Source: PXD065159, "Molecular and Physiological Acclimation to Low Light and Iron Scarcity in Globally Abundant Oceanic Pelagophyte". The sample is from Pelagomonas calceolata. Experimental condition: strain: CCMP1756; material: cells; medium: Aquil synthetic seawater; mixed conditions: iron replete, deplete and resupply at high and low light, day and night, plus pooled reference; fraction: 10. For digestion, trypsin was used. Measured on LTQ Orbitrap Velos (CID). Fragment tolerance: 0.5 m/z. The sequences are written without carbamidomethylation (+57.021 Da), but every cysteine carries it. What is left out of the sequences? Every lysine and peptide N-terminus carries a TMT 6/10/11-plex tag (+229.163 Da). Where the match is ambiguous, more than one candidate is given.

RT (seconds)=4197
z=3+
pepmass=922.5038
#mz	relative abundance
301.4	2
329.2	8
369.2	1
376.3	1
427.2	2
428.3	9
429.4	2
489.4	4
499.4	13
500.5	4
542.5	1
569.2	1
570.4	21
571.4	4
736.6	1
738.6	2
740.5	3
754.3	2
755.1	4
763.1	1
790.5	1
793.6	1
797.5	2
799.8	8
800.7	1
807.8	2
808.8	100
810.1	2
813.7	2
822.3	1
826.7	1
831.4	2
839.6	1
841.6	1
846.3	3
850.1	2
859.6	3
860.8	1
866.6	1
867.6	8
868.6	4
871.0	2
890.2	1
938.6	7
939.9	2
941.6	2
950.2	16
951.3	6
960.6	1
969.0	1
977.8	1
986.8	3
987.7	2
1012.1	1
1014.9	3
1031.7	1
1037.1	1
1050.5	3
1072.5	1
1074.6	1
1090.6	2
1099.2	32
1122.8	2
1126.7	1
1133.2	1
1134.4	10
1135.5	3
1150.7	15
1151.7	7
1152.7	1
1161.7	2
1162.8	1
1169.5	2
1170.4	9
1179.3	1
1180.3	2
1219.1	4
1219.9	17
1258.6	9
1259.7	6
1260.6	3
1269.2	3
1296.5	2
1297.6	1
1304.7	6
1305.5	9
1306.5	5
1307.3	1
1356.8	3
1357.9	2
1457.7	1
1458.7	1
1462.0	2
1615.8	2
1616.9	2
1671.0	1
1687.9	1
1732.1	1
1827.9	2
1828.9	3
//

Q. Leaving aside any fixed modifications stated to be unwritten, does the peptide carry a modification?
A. No modification to report.

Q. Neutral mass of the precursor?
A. 2764.490 Da, which is the difference m/z − 1.00728 multiplied by 3.

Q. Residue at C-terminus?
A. Arginine, symbol R.

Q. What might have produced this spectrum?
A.
* VVAAPAEAPDKPSNFFSGLFSR (prob. 0.99)

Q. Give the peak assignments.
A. 808.8 [y12^2]; 570.4 [b4]; 950.2 [y15^2]; 1150.7 [b10]; 499.4 [b3]; 1134.4 [y19^2]; 428.3 [b2]; 1258.6 [y11]; 1170.4 [b19-H2O^2]; 867.6 [b7]; 329.2 [b1]; 1151.7 [b10 13C]; 938.6 [b8]; 1259.7 [y11 13C]; 500.5 [b3 13C]; 868.6 [b7 13C]; 1219.1 [y21^2]; 571.4 [b4 13C]; 1615.8 [y12]; 1169.5 [y20^2]; 1616.9 [y12 13C]; 301.4 [a1]; 429.4 [b2 13C]